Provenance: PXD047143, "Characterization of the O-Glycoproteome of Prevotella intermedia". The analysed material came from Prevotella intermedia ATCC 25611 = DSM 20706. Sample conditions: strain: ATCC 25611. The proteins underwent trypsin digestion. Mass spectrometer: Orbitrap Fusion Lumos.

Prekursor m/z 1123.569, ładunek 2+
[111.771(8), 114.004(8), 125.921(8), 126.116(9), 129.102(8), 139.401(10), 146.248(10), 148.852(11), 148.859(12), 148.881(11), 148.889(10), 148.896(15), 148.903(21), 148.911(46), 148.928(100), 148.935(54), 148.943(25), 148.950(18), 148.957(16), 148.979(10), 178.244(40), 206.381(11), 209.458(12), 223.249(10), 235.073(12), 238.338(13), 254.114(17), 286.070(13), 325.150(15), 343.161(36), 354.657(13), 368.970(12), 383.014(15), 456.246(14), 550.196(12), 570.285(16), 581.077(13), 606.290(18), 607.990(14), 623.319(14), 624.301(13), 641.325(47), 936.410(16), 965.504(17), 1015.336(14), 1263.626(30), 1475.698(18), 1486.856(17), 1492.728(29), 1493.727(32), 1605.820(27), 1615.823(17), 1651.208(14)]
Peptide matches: {"(+42.01)-QTAINAIGTALTIEDC(+57.02)TVNAK": "40%", "something else": "60%"}
Neutral mass: 2245.123 Da
Ion assignments: 936.410 y8 | 1263.626 y11 | 1492.728 y14 | 1605.820 y15 | 343.161 b3 | 456.246 b4 | 570.285 b5 | 641.325 b6 | 129.102 y1-H2O | 1475.698 y14-NH3 | 254.114 b2-H2O | 325.150 b3-H2O | 623.319 b6-H2O | 624.301 b6-NH3 | 965.504 b10-H2O | 1493.727 y14 iso1